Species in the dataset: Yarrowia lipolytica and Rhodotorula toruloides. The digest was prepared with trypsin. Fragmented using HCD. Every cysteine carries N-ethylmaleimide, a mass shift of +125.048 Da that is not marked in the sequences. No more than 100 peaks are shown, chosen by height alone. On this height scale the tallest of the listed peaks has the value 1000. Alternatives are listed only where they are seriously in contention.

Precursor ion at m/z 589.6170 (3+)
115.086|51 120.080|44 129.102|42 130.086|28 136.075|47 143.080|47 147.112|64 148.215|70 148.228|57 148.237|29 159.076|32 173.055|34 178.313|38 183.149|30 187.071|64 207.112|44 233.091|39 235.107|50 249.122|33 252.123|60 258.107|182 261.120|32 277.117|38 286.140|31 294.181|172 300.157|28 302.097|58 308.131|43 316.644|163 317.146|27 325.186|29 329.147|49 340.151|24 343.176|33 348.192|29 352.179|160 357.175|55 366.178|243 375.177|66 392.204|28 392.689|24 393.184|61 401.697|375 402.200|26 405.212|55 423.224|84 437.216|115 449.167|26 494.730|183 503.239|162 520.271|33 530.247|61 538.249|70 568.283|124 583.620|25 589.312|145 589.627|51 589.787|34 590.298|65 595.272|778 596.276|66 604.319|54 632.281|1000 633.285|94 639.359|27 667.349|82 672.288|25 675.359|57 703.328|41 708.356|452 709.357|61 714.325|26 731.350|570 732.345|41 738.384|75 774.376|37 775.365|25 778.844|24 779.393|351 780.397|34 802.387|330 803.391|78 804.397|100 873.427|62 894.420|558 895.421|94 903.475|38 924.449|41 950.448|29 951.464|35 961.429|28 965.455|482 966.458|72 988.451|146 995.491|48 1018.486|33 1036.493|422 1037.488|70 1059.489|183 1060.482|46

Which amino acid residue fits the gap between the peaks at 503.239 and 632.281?
The separation is 129.042, consistent with glutamate (E) at residue mass 129.043.

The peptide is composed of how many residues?
16 residues long.

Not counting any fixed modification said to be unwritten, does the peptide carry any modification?
Yes; oxidation on M2.

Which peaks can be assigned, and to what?
- int AA-CO, 115.086
- imm. F, 120.080
- y1-H2O, 129.102
- y1-NH3, 130.086
- int AA, 143.080
- y1, 147.112
- int AD-CO, 159.076
- int GD, 173.055
- int AD, 187.071
- b4++, 252.123
- int QE, 258.107
- int LGD, 286.140
- y2, 294.181
- int EVA, 300.157
- int GDE, 302.097
- b5-NH3++, 308.131
- b5++, 316.644
- b5++ isotope, 317.146
- int AQE, 329.147
- int QEV, 357.175
- b6++, 366.178
- b3, 375.177
- b7-H2O++, 392.689
- b7-NH3++, 393.184
- b7++, 401.697
- b7++ isotope, 402.200
- y3-H2O, 405.212
- y3, 423.224
- b8++, 437.216
- int GDEF, 449.167
- b9++, 494.730
- b4, 503.239
- b10++, 530.247
- y4, 538.249
- y11++, 568.283
- y5, 595.272
- y5 isotope, 596.276
- b5, 632.281
- b6-CH4SO, 667.349
- y6, 708.356
- y6 isotope, 709.357
- b6-NH3, 714.325
- b6, 731.350
- b7-CH4SO, 738.384
- y7, 779.393
- y7 isotope, 780.397
- b7, 802.387
- b7 isotope, 803.391
- b8, 873.427
- y8, 894.420
- y8 isotope, 895.421
- b9-CH4SO, 924.449
- y9, 965.455
- y9 isotope, 966.458
- b9, 988.451
- b10-CH4SO, 995.491
- y10-H2O, 1018.486
- y10, 1036.493
- y10 isotope, 1037.488
- b10, 1059.489

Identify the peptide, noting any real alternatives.
RM(ox)AQEVAADALGDEFK
Estimated confidence: 99%
Probable second peptide in the scan: EFVEAGAMAVR, charge 2, m/z 590.29; its peaks: b2 277.117, y6 604.319, b6 633.285, y7 675.359, y8 804.397, y9 903.475